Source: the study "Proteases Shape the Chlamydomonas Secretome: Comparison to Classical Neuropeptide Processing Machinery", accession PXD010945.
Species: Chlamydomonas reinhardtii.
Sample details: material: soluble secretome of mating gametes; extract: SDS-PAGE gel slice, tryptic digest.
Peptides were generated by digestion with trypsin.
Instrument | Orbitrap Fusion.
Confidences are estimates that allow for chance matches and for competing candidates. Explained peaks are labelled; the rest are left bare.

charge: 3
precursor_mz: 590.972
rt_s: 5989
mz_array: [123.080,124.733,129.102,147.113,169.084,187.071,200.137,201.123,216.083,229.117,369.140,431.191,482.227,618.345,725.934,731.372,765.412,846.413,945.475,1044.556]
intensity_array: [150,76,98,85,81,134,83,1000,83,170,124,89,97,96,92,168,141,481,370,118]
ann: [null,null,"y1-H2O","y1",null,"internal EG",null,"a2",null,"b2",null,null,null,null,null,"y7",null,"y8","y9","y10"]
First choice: DIQAEGLVVDGVSHGFK (90%)
PTMs: none
Formula: C78H123N21O26
Bond coverage: 6 of 16
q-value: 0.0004